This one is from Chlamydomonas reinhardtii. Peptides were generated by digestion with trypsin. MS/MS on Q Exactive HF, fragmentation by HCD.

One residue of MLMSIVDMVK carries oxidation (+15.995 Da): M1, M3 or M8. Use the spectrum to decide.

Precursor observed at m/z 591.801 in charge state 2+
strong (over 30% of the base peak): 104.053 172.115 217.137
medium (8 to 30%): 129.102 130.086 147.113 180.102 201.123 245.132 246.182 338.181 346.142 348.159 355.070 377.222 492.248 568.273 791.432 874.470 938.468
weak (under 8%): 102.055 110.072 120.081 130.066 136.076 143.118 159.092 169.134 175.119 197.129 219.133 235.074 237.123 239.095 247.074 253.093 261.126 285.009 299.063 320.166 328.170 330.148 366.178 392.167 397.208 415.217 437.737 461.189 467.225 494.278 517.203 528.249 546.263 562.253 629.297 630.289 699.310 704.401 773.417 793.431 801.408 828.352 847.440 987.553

What is seen for b2 at 245.132 and y8 at 938.468 fits M3 and does not fit M1. Ion(s) y3 at 377.222, y4 at 492.248 and y7 at 791.432: match for M3, no match for M8. The modification resides on M3; written in full, MLM(+15.99)SIVDMVK.

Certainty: 99%
Explained peaks: y1 (147.113), y2 (246.182), y3 (377.222), y4 (492.248), y6 (704.401), y7 (791.432), y8 (938.468), b2 (245.132), b3 (392.167), y1-H2O (129.102), y1-NH3 (130.086), y7-H2O (773.417), y8-CH4SO (874.470), y9-CH4SO (987.553), b3-CH4SO (328.170), b4-H2O (461.189), a2 (217.137), internal SI (201.123), internal M(+15.99)S (235.074), internal DM (247.074), internal LM(+15.99) (261.126), internal LM(+15.99)S-H2O (330.148), internal VDM (346.142), internal LM(+15.99)S (348.159), internal SIVD (415.217), imm. M (104.053)
Likely co-fragmented peptide: TYDHLWEEMTEYR/3 at m/z 591.59, with y1 (175.119), y2 (338.181), y3 (467.225), b4 (517.203), y4 (568.273), b5 (630.289), y5 (699.310), y6 (828.352)